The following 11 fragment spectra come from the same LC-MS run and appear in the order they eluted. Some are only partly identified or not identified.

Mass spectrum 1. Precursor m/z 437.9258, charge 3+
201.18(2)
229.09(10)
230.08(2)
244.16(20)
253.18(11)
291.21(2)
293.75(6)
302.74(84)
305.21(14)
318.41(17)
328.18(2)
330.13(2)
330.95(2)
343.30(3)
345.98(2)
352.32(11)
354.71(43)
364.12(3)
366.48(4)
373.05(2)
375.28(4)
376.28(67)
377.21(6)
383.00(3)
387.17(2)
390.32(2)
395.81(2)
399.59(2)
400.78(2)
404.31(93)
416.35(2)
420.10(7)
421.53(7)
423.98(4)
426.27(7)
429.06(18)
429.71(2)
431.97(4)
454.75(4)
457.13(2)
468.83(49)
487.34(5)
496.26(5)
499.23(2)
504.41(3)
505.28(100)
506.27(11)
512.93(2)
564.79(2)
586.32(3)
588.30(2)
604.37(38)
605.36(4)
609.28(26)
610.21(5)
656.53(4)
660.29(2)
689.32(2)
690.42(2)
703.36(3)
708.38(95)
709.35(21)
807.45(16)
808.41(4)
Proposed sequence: HPNFLVVEK(tmt)
Conf.: confident
Explained intensity: 81% | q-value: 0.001
Matched peaks: 253.18 -> y2 2+ | 302.74 -> y3 2+ | 305.21 -> b5 2+ | 352.32 -> y4 2+ | 354.71 -> b6 2+ | 376.28 -> y1 | 377.21 -> y1 M+1 | 404.31 -> b7 2+ | 468.83 -> b8 2+ | 487.34 -> y2-H2O | 496.26 -> b4 | 505.28 -> y2 | 506.27 -> y2 M+1 | 586.32 -> y3-H2O | 604.37 -> y3 | 605.36 -> y3 M+1 | 609.28 -> b5 | 610.21 -> b5 M+1 | 703.36 -> y4 | 708.38 -> b6 | 709.35 -> b6 M+1 | 807.45 -> b7 | 808.41 -> b7 M+1

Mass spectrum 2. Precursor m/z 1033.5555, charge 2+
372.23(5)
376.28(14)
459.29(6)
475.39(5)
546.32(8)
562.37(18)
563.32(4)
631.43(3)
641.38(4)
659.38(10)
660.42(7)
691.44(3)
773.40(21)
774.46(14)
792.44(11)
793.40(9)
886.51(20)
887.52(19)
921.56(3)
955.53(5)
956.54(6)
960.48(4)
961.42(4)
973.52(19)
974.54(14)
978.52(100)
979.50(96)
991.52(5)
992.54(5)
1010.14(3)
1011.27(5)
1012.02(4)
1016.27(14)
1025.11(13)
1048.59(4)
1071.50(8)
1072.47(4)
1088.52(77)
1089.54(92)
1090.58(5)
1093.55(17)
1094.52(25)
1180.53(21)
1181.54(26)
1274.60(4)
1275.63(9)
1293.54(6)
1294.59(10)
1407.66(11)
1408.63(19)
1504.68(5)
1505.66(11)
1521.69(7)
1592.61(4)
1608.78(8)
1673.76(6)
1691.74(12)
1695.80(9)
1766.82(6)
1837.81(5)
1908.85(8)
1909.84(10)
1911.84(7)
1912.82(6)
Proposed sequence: (tmt)-AASSLNLSN(deam)GETESVK(tmt)
Conf.: confident
Explained intensity: 49% | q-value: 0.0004
Matched peaks: 372.23 -> b2 | 376.28 -> y1 | 459.29 -> b3 | 475.39 -> y2 | 546.32 -> b4 | 562.37 -> y3 | 563.32 -> y3 M+1 | 631.43 -> a5 | 641.38 -> b5-H2O | 659.38 -> b5 | 691.44 -> y4 | 773.40 -> b6 | 792.44 -> y5 | 886.51 -> b7 | 921.56 -> y6 | 955.53 -> b8-H2O | 956.54 -> b8-NH3 | 960.48 -> y7-H2O | 973.52 -> b8 | 974.54 -> b8 M+1 | 978.52 -> y7 | 1071.50 -> b9-NH3 | 1072.47 -> b9-NH3 M+1 | 1088.52 -> b9 | 1093.55 -> y8 | 1180.53 -> y9 | 1274.60 -> b11 | 1275.63 -> y10-H2O | 1293.54 -> y10 | 1407.66 -> y11 | 1504.68 -> b13 | 1673.76 -> b15-NH3

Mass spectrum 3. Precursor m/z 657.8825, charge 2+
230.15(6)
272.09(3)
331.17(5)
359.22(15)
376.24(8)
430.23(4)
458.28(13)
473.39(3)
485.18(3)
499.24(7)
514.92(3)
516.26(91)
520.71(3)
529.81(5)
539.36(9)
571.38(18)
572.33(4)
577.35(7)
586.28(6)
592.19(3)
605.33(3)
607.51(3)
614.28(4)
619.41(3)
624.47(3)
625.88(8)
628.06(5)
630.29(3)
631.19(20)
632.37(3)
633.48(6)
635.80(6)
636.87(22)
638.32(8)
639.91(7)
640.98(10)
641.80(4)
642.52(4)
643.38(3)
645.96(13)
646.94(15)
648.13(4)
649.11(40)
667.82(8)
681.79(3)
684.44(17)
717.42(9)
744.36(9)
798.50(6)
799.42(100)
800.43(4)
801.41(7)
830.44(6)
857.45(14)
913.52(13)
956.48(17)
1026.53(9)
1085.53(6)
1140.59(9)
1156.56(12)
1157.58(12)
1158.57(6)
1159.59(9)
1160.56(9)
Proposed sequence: (tmt)-EVLIN(deam)NINR
Conf.: confident
Explained intensity: 60% | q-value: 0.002
Matched peaks: 272.09 -> y2-NH3 | 331.17 -> a1 | 359.22 -> b1 | 430.23 -> a2 | 458.28 -> b2 | 499.24 -> y4-NH3 | 516.26 -> y4 | 571.38 -> b3 | 572.33 -> b3 M+1 | 614.28 -> y5-NH3 | 631.19 -> y5 | 632.37 -> y5 M+1 | 649.11 -> parent-H2O 2+ | 684.44 -> b4 | 744.36 -> y6 | 799.42 -> b5 | 800.43 -> b5 M+1 | 857.45 -> y7 | 913.52 -> b6 | 956.48 -> y8 | 1026.53 -> b7 | 1140.59 -> b8

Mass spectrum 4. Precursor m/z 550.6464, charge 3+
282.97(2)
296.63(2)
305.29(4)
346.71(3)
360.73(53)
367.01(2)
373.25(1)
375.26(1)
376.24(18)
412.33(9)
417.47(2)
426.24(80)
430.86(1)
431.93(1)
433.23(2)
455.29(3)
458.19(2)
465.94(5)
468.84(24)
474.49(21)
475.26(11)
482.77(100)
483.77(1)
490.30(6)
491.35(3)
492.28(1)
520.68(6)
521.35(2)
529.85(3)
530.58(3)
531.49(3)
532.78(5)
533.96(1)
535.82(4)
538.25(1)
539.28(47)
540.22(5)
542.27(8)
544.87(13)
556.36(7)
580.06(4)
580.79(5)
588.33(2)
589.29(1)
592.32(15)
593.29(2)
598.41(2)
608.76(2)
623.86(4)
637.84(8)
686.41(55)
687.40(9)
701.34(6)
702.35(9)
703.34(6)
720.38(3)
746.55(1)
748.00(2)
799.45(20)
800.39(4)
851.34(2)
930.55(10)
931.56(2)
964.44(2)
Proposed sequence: (tmt)-PQHQMLFYK(tmt)
Conf.: confident
Explained intensity: 73% | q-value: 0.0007
Matched peaks: 360.73 -> b4 2+ | 376.24 -> y1 | 426.24 -> b5 2+ | 455.29 -> b2 | 465.94 -> y5 2+ | 482.77 -> b6 2+ | 529.85 -> y6 2+ | 539.28 -> y2 | 540.22 -> y2 M+1 | 544.87 -> parent-H2O 3+ | 556.36 -> b7 2+ | 592.32 -> b3 | 593.29 -> b3 M+1 | 637.84 -> b8 2+ | 686.41 -> y3 | 687.40 -> y3 M+1 | 702.35 -> b4-H2O | 720.38 -> b4 | 799.45 -> y4 | 800.39 -> y4 M+1 | 851.34 -> b5 | 930.55 -> y5 | 931.56 -> y5 M+1

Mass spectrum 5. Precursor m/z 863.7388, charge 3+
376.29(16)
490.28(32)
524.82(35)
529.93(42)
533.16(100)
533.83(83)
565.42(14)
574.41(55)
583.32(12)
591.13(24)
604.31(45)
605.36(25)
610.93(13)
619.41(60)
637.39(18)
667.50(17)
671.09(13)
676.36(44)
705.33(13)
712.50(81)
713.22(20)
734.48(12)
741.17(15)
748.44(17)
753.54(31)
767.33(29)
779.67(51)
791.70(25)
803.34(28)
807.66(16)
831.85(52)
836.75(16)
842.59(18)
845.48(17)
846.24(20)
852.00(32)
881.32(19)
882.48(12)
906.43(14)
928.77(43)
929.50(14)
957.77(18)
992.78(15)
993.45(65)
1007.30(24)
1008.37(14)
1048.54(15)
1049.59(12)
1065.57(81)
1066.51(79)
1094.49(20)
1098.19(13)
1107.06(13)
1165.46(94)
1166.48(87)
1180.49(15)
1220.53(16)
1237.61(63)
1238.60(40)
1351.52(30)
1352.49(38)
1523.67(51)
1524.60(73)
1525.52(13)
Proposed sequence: (tmt)-M(ox)EIDDGTSAWGDPSNYNNK(tmt) picked at isotope +1
Conf.: confident
Explained intensity: 47% | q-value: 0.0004
Matched peaks: 376.29 -> y1 | 490.28 -> y2 | 574.41 -> b9-H2O 2+ | 583.32 -> b9 2+ | 604.31 -> y3 | 619.41 -> y9 2+ or b3 | 667.50 -> b10-H2O 2+ | 676.36 -> b10 2+ | 712.50 -> y10 2+ | 734.48 -> b4 | 753.54 -> b12-H2O 2+ | 767.33 -> y4 | 791.70 -> y12 2+ | 845.48 -> b14-H2O 2+ | 906.43 -> b6 | 1048.54 -> y7-NH3 | 1049.59 -> y7-NH3 M+1 | 1065.57 -> y7 | 1094.49 -> b8 | 1098.19 -> b18-H2O 2+ or y18-NH3 2+ | 1165.46 -> b9 | 1166.48 -> b9 M+1 | 1180.49 -> y8 | 1237.61 -> y9 | 1238.60 -> y9 M+1 | 1351.52 -> b10 | 1523.67 -> b12

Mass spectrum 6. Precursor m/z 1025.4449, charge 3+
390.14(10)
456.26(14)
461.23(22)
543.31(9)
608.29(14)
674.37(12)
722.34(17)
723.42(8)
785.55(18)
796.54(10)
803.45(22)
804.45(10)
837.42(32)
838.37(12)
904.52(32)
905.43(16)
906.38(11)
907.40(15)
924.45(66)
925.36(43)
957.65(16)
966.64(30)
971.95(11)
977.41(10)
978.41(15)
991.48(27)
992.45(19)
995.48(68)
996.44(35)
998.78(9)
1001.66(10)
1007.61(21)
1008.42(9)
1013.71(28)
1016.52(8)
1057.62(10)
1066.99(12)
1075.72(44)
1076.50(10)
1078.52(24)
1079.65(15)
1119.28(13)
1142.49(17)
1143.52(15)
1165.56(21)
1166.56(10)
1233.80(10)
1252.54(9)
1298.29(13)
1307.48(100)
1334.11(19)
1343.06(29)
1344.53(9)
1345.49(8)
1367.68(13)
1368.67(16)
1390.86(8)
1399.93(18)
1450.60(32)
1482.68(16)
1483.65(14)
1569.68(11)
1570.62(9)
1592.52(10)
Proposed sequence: (tmt)-LISMETSSSSDDSC(cam)DSFASDNFANTR picked at isotope +1
Conf.: likely
Other candidates: (tmt)-LISMETSSSSDDSC(cam)DSFASDN(deam)FANTR, unlikely
Matched peaks, taking the likeliest candidate: 390.14 -> y3 | 456.26 -> b2 | 461.23 -> y4 | 543.31 -> b3 | 608.29 -> y5 | 674.37 -> b4 | 722.34 -> y6 | 723.42 -> y6 M+1 | 785.55 -> b13 2+ | 796.54 -> y14 2+ | 803.45 -> b5 | 804.45 -> b5 M+1 | 837.42 -> y7 | 838.37 -> y7 M+1 | 904.52 -> b6 | 905.43 -> b6 M+1 | 907.40 -> y8-NH3 | 924.45 -> y8 | 925.36 -> y8 M+1 | 966.64 -> b16 2+ | 977.41 -> y9-H2O | 978.41 -> y9-NH3 | 991.48 -> b7 | 992.45 -> b7 M+1 | 995.48 -> y9 | 996.44 -> y9 M+1 | 1075.72 -> b18 2+ | 1078.52 -> b8 | 1079.65 -> b8 M+1 | 1119.28 -> b19 2+ | 1142.49 -> y10 | 1143.52 -> y10 M+1 | 1165.56 -> b9 | 1166.56 -> b9 M+1 | 1233.80 -> b21 2+ | 1252.54 -> b10 | 1307.48 -> b22 2+ | 1343.06 -> b23 2+ | 1344.53 -> y12 | 1345.49 -> y12 M+1 | 1367.68 -> b11 | 1450.60 -> b25 2+ | 1482.68 -> b12 | 1483.65 -> b12 M+1 | 1569.68 -> b13 | 1570.62 -> b13 M+1

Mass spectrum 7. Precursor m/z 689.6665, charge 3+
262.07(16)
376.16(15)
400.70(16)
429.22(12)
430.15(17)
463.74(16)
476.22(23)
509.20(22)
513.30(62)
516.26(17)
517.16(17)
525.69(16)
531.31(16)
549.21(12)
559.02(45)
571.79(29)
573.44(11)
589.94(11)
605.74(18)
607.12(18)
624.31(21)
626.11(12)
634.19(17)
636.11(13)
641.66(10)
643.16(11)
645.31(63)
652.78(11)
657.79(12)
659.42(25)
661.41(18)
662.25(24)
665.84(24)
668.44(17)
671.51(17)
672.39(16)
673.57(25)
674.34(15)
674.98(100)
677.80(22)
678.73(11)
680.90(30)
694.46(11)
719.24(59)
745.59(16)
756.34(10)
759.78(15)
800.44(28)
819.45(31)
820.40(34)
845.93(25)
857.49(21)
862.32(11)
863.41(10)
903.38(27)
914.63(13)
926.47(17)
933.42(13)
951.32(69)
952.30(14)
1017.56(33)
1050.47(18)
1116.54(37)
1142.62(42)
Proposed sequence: (tmt)-ITENIGC(cam)VMTGMTAD(-h2o)SR
Conf.: possible
Other candidates: (tmt)-ITENIGC(cam)VMTGMT(-h2o)ADSR, unlikely; (tmt)-ITENIGC(cam)VMT(-h2o)GMTADSR, unlikely
Matched peaks, taking the likeliest candidate: 262.07 -> y2 | 430.15 -> y4 | 476.22 -> y9 2+ | 525.69 -> y10 2+ | 531.31 -> y5 | 559.02 -> b8 2+ | 573.44 -> b3 | 605.74 -> y11 2+ | 624.31 -> b9 2+ | 634.19 -> y12 2+ | 662.25 -> y6 | 665.84 -> b10-H2O 2+ | 674.98 -> b10 2+ | 694.46 -> b11-H2O 2+ | 719.24 -> y7 | 800.44 -> b5 | 819.45 -> b13 2+ | 820.40 -> y8 | 845.93 -> b14-H2O 2+ | 857.49 -> b6 | 903.38 -> b15 2+ | 951.32 -> y9 | 952.30 -> y9 M+1 | 1017.56 -> b7 | 1050.47 -> y10 | 1116.54 -> b8

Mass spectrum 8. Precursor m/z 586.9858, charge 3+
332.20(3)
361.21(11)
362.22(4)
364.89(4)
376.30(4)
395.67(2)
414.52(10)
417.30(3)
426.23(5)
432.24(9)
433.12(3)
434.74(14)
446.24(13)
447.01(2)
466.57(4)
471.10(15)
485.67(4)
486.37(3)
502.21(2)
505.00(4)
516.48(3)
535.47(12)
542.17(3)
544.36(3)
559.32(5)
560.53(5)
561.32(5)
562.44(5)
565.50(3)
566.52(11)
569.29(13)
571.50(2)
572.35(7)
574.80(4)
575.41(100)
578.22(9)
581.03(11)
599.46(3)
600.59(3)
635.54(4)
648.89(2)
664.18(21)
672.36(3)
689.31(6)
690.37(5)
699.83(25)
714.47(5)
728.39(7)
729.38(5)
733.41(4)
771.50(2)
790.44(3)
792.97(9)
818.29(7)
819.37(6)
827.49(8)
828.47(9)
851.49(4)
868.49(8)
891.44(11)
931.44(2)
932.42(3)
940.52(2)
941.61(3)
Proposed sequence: (tmt)-QQLEVLEQEAWR picked at isotope +1
Conf.: probable
Explained intensity: 27% | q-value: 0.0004
Matched peaks: 361.21 -> y2 | 432.24 -> y3 | 433.12 -> y3 M+1 | 471.10 -> b6 2+ | 486.37 -> b2 | 535.47 -> b7 2+ | 664.18 -> b9 2+ | 689.31 -> y5 | 699.83 -> b10 2+ | 728.39 -> b4 | 818.29 -> y6 | 827.49 -> b5 | 931.44 -> y7 | 940.52 -> b6

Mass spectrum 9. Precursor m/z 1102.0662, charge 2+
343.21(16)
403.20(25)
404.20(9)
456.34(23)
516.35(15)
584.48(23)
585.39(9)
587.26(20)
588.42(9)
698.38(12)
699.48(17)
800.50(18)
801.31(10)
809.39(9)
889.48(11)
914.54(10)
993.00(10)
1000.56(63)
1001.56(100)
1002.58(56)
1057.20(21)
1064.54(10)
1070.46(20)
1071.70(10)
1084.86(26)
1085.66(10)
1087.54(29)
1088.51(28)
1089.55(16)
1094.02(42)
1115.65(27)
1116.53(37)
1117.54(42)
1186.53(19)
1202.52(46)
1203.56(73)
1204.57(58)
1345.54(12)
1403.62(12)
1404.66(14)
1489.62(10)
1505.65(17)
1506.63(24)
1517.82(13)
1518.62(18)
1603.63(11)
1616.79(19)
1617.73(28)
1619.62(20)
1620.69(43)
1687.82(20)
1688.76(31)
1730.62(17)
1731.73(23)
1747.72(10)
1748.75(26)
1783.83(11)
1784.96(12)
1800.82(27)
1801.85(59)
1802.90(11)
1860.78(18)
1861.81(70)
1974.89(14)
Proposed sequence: (tmt)-LLQNC(cam)NDDSLN(deam)VALPMR
Conf.: possible
Other candidates: (tmt)-LLQNC(cam)N(deam)DDSLNVALPMR, possible
Matched peaks, taking the likeliest candidate: 343.21 -> b1 | 403.20 -> y3 | 404.20 -> y3 M+1 | 456.34 -> b2 | 516.35 -> y4 | 584.48 -> b3 | 585.39 -> b3 M+1 | 587.26 -> y5 | 588.42 -> y5 M+1 | 698.38 -> b4 | 914.54 -> y8 | 1001.56 -> y9 | 1002.58 -> y9 M+1 | 1070.46 -> b7-NH3 | 1087.54 -> b7 | 1094.02 -> parent-NH3 2+ | 1116.53 -> y10 | 1202.52 -> b8 | 1345.54 -> y12 | 1505.65 -> y13 | 1517.82 -> b11 | 1616.79 -> b12 | 1619.62 -> y14 | 1687.82 -> b13 | 1747.72 -> y15 | 1783.83 -> b14-NH3 | 1784.96 -> b14-NH3 M+1 | 1800.82 -> b14 | 1860.78 -> y16

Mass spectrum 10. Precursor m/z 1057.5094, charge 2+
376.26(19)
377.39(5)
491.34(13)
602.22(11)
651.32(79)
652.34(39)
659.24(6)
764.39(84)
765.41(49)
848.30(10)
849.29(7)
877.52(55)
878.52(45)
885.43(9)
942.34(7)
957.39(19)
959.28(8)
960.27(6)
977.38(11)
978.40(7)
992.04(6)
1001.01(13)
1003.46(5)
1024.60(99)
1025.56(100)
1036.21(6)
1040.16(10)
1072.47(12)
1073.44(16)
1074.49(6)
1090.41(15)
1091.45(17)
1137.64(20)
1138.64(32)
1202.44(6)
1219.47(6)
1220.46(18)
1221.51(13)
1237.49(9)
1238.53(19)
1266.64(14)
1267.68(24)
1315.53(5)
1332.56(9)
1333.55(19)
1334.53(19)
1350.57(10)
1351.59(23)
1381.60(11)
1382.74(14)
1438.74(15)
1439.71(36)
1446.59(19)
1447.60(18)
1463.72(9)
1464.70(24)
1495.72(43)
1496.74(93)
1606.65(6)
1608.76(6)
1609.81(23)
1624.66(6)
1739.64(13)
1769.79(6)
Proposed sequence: NSGSC(cam)LGGDEIFLLC(cam)DK(tmt)
Conf.: confident
Explained intensity: 60% | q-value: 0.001
Matched peaks: 376.26 -> y1 | 377.39 -> y1 M+1 | 491.34 -> y2 | 602.22 -> b6-NH3 | 651.32 -> y3 | 652.34 -> y3 M+1 | 659.24 -> b7-NH3 | 764.39 -> y4 | 765.41 -> y4 M+1 | 848.30 -> b9 | 849.29 -> b9 M+1 | 877.52 -> y5 | 885.43 -> y13 2+ | 959.28 -> b10-H2O | 977.38 -> b10 | 978.40 -> b10 M+1 | 1024.60 -> y6 | 1072.47 -> b11-H2O | 1073.44 -> b11-NH3 | 1074.49 -> b11-NH3 M+1 | 1090.41 -> b11 | 1137.64 -> y7 | 1219.47 -> b12-H2O | 1220.46 -> b12-NH3 | 1221.51 -> b12-NH3 M+1 | 1237.49 -> b12 | 1266.64 -> y8 | 1332.56 -> b13-H2O | 1333.55 -> b13-NH3 | 1334.53 -> b13-NH3 M+1 | 1350.57 -> b13 | 1381.60 -> y9 | 1438.74 -> y10 | 1446.59 -> b14-NH3 | 1447.60 -> b14-NH3 M+1 | 1463.72 -> b14 | 1495.72 -> y11 | 1606.65 -> b15-NH3 | 1608.76 -> y12

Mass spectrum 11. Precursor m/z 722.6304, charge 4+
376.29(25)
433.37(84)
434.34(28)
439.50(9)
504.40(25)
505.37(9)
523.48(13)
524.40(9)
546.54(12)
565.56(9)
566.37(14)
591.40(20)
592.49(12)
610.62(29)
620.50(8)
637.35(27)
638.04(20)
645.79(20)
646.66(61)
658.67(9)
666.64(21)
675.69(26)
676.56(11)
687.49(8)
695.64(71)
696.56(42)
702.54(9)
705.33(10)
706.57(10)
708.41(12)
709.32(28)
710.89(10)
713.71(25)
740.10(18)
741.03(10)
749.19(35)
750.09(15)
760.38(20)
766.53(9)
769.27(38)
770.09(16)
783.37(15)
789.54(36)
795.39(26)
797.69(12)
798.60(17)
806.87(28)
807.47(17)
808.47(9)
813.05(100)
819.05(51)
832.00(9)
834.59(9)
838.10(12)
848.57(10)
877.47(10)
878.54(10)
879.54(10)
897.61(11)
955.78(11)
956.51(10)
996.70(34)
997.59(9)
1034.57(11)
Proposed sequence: (tmt)-NFQWANTGAAVFGTQSVGTQSAGK(tmt) picked at isotope +2
Conf.: likely
Other candidates: (tmt)-N(deam)FQWANTGAAVFGTQSVGTQSAGK(tmt) picked at isotope +1, unlikely
Matched peaks, taking the likeliest candidate: 376.29 -> y1 | 433.37 -> y2 | 434.34 -> y2 M+1 | 504.40 -> y3 | 505.37 -> y3 M+1 | 591.40 -> y4 or a3 | 675.69 -> y12 2+ | 695.64 -> b11 2+ | 749.19 -> y13 2+ | 769.27 -> b12 2+ | 797.69 -> b13 2+ | 798.60 -> y14 2+ | 877.47 -> y7 | 955.78 -> b16 2+

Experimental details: Sample origin: Homo sapiens. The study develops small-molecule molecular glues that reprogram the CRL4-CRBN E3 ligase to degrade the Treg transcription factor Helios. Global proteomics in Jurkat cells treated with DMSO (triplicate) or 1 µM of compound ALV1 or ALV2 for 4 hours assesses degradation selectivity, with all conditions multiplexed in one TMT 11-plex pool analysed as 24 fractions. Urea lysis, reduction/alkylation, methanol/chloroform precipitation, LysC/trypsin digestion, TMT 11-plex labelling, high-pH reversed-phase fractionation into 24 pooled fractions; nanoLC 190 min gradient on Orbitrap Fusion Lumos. The sample: run type: fraction series; strain: Jurkat; material: cells; health: T-cell acute lymphoblastic leukemia cell line; time: 4 hours; tmt channels: vehicle (DMSO) x3, ALV1 1 µM, ALV2 1 µM; fraction: 5. The digest was prepared with trypsin. The measurements used Orbitrap Fusion Lumos as the mass spectrometer and CID for fragmentation. Fragment m/z values are accurate only to about 0.5.